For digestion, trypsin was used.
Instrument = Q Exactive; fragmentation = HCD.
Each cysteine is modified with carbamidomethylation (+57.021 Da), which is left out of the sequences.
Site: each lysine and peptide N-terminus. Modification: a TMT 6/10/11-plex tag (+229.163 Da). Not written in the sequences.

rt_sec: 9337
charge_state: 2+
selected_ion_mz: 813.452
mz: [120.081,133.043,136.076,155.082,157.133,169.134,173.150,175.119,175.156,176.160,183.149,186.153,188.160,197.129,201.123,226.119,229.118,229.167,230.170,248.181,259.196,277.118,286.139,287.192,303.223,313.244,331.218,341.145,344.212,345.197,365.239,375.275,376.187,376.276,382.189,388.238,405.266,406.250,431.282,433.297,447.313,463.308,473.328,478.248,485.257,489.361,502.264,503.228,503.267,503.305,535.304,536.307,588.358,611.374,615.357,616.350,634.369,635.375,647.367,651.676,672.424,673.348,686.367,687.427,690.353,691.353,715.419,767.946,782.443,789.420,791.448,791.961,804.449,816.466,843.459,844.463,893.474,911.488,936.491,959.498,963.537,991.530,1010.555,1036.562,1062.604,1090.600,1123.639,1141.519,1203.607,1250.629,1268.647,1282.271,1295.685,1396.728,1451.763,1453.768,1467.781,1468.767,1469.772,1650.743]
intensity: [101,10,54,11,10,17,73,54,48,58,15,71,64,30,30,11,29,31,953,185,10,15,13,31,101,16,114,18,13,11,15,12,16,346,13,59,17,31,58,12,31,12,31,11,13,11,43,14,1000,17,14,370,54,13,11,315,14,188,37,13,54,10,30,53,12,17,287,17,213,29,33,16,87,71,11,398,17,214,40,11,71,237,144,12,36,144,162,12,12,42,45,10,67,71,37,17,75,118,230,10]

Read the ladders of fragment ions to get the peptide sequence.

Neutral precursor mass: 1624.889 Da, from m/z 813.452 at charge 2+.

y ions: C-terminus first, starting mass water plus a proton (19.018):
y1 376.276: +357.258 = K(+229.16)
y2 536.307: +160.031 = C(+57.02)
y3 635.375: +99.068 = V
y4 782.443: +147.068 = F
y5 911.488: +129.045 = E
y6 1010.555: +99.067 = V
y7 1123.639: +113.084 = L/I
y9 1295.685: +172.046 = a gap consistent with D + G
Going from the last y ion to the whole peptide (MH+): 330.21 = T with the terminal +229.16

For the b series, read from the N-terminus and start from a proton (1.007):
b1 331.218: +330.211 = T with the terminal +229.16
b2 388.238: +57.020 = G
b3 503.267: +115.029 = D
b4 616.350: +113.083 = L/I
b5 715.419: +99.069 = V
b6 844.463: +129.044 = E
b7 991.530: +147.067 = F
b8 1090.600: +99.070 = V
b9 1250.629: +160.029 = C(+57.02)
The gap from the last b ion to the whole peptide (MH+, less water) is 357.26, which corresponds to K(+229.16)

The sequence assigned to this spectrum is TGDIVEFVCK, and its computed mass is 1624.890 Da. Telling L from I takes more than these masses.

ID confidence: 0.99
Peak annotations: 503.27 b3; 230.17 tag ion; 844.46 b6; 536.31 y2; 376.28 y1; 616.35 b4; 715.42 b5; 991.53 b7; 911.49 y5; 782.44 y4; 635.38 y3; 1123.64 y7; 1010.56 y6; 1090.60 b8; 331.22 b1; 303.22 a1; 120.08 immonium F; 804.45 p-H2O++; 816.47 a6; 963.54 a7; 1295.69 y9; 388.24 b2; 588.36 a4; 687.43 a5; 1250.63 b9; 1062.60 a8; 201.12 int(DI-CO); 229.12 int(DI); 893.47 y5-H2O; 376.19 int(VEF); 277.12 int(EF); 286.14 int(GDI); 485.26 b3-H2O; 133.04 immonium C(cam)